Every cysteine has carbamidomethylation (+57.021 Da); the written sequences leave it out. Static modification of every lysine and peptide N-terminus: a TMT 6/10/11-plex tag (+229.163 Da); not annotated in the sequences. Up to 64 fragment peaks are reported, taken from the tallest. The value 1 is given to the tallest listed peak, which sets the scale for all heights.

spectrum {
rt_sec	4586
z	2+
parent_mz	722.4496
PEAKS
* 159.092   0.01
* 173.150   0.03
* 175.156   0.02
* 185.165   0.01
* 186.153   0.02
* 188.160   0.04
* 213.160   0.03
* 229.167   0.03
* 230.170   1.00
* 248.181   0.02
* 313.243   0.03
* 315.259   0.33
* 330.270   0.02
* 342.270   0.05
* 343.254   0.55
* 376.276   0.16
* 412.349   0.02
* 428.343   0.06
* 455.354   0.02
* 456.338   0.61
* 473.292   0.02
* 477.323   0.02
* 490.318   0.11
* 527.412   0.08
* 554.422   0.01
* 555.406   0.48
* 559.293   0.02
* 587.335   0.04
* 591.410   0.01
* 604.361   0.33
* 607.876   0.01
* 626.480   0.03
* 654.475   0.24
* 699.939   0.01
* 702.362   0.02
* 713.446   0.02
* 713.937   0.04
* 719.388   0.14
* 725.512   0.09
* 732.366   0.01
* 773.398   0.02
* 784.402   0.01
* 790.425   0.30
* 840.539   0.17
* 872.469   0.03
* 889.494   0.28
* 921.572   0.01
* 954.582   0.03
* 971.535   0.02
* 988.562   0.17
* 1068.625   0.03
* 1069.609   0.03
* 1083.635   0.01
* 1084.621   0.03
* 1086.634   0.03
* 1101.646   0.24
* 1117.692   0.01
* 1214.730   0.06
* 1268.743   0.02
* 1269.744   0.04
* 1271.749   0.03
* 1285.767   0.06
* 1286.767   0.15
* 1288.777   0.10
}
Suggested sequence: ILVVADNNK, probability 99%
Chemical formula: C59[13C]8H116N14[15N]2O18
Precursor error: -1.1 ppm
Share of listed intensity explained: 86%
Cleavages seen: 8 of 8
Precursor neutral mass: 1442.885 Da
Annotated peaks: intact tag (230.170); b(2) (456.338); b(1) (343.254); b(3) (555.406); a(1) (315.259); y(3) (604.361); y(5) (790.425); y(6) (889.494); b(4) (654.475); y(8) (1101.646); b(6) (840.539); y(7) (988.562); y(1) (376.276); y(4) (719.388); y(2) (490.318); b(5) (725.512); a(3) (527.412); a(2) (428.343); parent-NH3^2 (713.937); y(3)-NH3 (587.335); b(7) (954.582); y(6)-NH3 (872.469); y(8)-NH3 (1084.621); a(4) (626.480); b(8) (1068.625); internal LV (213.160); y(5)-NH3 (773.398); y(2)-NH3 (473.292); y(4)-NH3 (702.362); y(7)-NH3 (971.535); parent-H2O^2 (713.446); y(8)-H2O (1083.635); internal LV-CO (185.165)

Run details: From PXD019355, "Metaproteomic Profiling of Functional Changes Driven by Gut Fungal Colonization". Material from Mus musculus was analysed. Experimental condition: material: jejunal tissue. The digesting enzyme was trypsin. Acquired on Orbitrap Fusion Lumos with HCD.